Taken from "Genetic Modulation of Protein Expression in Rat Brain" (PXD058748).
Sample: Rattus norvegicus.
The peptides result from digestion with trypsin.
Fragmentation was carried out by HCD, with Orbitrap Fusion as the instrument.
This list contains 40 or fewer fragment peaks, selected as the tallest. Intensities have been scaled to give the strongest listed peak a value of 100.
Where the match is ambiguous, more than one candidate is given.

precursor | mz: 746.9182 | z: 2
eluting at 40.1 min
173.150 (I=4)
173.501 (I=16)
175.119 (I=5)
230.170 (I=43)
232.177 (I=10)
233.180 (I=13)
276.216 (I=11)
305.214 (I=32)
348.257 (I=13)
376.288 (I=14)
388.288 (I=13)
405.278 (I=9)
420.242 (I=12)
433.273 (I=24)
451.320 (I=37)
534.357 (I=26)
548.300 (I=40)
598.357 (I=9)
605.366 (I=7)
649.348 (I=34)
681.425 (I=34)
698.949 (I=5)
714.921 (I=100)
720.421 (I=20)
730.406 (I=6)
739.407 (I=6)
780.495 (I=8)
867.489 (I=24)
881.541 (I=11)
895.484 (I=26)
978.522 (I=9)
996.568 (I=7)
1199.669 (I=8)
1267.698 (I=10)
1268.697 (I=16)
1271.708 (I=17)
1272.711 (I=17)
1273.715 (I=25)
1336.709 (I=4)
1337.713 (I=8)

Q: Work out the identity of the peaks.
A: {"451.320": "y1", "598.357": "y2", "433.273": "b1", "548.300": "b2", "649.348": "b3", "895.484": "b5", "534.357": "y2-CH4SO", "681.425": "y3-CH4SO", "780.495": "y4-CH4SO", "881.541": "y5-CH4SO", "996.568": "y6-CH4SO", "730.406": "b4-H2O", "978.522": "b6-CH4SO", "405.278": "a1", "867.489": "a5", "714.921": "precursor-CH4SO 2+", "305.214": "cleaved tag"}

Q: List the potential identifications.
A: [TMTpro]-QDTVFM[Oxidation]K[TMTpro]
Confidence in the match: almost certain, 99%

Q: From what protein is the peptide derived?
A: EFR3 homolog B (Efr3b, A0A8I5ZM57), residues 513 to 519 (not unique: other genes encoding it, 1).

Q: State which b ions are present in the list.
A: b1, b2, b3 and b5.

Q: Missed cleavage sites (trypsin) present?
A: There are none.

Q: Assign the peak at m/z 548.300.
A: The m/z 548.300 peak is b2, meaning the first 2 residues (QD), charge 1+.